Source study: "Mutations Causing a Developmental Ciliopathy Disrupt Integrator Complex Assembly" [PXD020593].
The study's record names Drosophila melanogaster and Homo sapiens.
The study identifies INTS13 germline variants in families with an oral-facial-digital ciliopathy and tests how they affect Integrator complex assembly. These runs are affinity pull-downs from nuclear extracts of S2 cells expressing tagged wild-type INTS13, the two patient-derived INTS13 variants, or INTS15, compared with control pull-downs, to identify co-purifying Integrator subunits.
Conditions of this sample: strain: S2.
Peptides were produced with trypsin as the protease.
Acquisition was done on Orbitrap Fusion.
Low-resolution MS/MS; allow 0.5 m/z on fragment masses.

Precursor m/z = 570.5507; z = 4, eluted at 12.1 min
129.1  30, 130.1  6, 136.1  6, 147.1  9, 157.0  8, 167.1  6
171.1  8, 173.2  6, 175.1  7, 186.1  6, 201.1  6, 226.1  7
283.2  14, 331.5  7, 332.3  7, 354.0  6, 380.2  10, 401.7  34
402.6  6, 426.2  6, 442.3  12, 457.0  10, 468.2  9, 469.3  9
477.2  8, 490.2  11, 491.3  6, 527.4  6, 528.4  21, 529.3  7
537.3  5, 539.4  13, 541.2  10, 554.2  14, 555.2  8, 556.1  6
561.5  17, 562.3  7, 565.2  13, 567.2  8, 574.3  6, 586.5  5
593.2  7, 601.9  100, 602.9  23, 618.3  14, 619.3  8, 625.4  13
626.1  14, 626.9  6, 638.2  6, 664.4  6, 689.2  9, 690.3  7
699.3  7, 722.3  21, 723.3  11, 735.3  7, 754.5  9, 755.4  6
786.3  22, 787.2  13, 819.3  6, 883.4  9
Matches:
#1 KPGGAGPPPKPAM(ox)PPPPAGAAM(ox)PR [very high, 99%]
Molecular formula: C101H163N29O27S2 | Theoretical neutral mass: 2278.1715 Da | Precursor mass error: +1.0 ppm | Cleavages seen: 13 of 23 | Source protein: Epidermal growth factor receptor pathway substrate clone 15, isoform A (Eps-15, Q9W111) | Position in protein: 216-239 | Taxon: Drosophila melanogaster | Order taken from the database: K1-P2, G3-G6, K10-A12, A21-P23
Peak identities: 157.0 [y1-H2O], 175.1 [y1], 226.1 [b2], 283.2 [b3 or b7++], 380.2 [b9++], 401.7 [b13+++], 442.3 [y9++], 468.2 [b6], 490.2 [y4], 528.4 [b12++], 539.4 [y11++], 561.5 [y5], 565.2 [b7], 601.9 [b13++], 618.3 [y6], 689.2 [y7], 786.3 [y8], 787.2 [y8 isotope], 883.4 [y9]